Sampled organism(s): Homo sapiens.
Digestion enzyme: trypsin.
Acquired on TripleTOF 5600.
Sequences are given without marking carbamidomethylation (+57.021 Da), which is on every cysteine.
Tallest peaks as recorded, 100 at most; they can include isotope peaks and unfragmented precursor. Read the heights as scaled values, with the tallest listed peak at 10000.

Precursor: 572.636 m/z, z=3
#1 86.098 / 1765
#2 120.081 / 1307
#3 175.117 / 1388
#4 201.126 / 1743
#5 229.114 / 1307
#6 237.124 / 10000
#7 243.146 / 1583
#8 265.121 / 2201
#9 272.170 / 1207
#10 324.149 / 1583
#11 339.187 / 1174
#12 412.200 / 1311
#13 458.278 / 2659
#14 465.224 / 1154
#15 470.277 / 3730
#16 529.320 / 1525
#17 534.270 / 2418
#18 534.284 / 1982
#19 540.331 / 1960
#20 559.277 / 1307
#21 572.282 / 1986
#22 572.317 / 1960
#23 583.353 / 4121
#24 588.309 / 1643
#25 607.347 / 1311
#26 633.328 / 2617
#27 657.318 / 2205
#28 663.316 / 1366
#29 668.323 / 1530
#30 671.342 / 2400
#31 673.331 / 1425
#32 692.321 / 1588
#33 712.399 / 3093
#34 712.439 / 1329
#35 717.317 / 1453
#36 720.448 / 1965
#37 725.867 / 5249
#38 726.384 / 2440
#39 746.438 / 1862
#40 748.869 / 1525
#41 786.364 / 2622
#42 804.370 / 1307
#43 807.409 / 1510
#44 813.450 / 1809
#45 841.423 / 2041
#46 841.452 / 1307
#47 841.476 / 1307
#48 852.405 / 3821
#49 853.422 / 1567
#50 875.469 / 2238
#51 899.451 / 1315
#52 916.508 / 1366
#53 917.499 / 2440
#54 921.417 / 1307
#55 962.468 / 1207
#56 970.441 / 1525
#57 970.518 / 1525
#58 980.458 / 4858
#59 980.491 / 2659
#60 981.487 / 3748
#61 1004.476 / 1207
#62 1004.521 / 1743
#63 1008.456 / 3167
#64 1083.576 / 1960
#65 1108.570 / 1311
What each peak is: 534.270 = y4+, 633.328 = y5+ +V, 746.438 = y6+ +L, 875.469 = y7+ +E, 1004.521 = y8+ +E, 470.277 = b4+, 583.353 = b5+ +L, 712.399 = b6+ +E, 841.452 = b7+ +E, 1083.576 = b9+ +EL, 663.316 = b11-NH3++, 813.450 = a7+, 86.098 = imm L/I
Likeliest peptide: RIAELEEELVCVQK
Posterior probability: 0.99
Not ruled out: n/a
Molecular formula: C73H126N20O25S
Calculated mass: 1714.8924 Da
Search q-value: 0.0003
Neutral mass: 1714.886 Da
Order taken from the database: R1-E4, C11-K14